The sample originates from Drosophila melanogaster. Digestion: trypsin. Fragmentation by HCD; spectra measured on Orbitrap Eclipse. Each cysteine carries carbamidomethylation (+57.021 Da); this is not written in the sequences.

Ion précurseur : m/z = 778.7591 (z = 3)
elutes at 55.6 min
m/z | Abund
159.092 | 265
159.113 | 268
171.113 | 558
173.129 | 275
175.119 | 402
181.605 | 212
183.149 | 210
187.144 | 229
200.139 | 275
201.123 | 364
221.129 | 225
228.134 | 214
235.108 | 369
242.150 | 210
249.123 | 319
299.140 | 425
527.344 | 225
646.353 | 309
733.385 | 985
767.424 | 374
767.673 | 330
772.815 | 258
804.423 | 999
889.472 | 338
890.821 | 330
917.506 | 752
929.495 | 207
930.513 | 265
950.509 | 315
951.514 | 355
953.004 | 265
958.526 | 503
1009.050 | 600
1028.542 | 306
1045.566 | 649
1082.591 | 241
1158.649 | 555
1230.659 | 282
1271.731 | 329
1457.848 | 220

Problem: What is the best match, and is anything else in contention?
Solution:
* VAFTGSTDVGKLIQLASGNTNLK 0.99

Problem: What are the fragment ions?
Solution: [(646.353, "y6+"), (733.385, "y7+"), (804.423, "y8+"), (917.506, "y9+"), (1045.566, "y10+"), (1158.649, "y11+"), (1271.731, "y12+"), (958.526, "y19++"), (1009.050, "y20++"), (1082.591, "y21++"), (171.113, "b2+"), (1028.542, "y10-NH3+"), (200.139, "int NL-CO"), (221.129, "int FT-CO"), (228.134, "int NL"), (242.150, "int IQ"), (249.123, "int FT")]

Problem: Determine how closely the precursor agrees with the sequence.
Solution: The theoretical m/z is 778.7603, which gives an error of -1.5 ppm.